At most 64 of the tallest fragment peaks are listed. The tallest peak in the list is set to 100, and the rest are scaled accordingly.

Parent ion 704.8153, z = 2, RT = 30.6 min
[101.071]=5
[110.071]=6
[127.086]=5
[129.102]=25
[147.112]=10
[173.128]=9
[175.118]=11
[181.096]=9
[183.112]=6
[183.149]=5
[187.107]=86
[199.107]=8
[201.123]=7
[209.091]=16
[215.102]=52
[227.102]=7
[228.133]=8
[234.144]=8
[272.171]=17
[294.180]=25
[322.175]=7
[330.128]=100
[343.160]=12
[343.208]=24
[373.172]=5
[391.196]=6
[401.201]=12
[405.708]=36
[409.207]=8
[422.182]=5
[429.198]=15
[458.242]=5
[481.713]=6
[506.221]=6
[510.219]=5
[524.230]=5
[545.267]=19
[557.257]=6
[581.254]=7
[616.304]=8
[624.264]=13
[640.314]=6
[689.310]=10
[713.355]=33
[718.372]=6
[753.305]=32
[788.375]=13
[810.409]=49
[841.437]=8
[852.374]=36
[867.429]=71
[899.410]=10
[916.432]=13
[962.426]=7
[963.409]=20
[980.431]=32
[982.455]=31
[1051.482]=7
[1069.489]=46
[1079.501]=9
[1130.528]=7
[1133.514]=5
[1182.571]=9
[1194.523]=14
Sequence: DVDVQVENM[+15.9949]ESK
Estimated confidence: 99%
Other possibilities: none close
Modifications: oxidation on M9 | Molecular formula: C56H93N15O25S | Monoisotopic mass: 1407.6188 Da | Precursor error: -1.9 ppm | Intensity explained: 51% | Cleavages seen: 9 of 11 | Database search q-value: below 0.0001 | Precursor neutral mass: 1407.616 Da | Order taken from the database: D1-V2, M9-E10
Ion assignments: 101.07 (imm Q); 129.10 (y1-H2O); 147.11 (y1); 187.11 (a2); 215.10 (b2); 228.13 (int(VQ)); 234.14 (y2); 330.13 (b3); 343.16 (int(DVQ)); 401.20 (a4); 429.20 (b4); 481.71 (y8-H2O²⁺); 510.22 (y4); 557.26 (b5); 624.26 (y5); 689.31 (y6-CH4SO); 753.31 (y6); 788.38 (y7-CH4SO); 852.37 (y7); 899.41 (b8); 916.43 (y8-CH4SO); 962.43 (y8-H2O); 963.41 (y8-NH3); 980.43 (y8); 1079.50 (y9); 1130.53 (y10-CH4SO); 1194.52 (y10)

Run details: Sample source (organism): Nasonia vitripennis. Digestion was done with trypsin. Instrument | Q Exactive HF.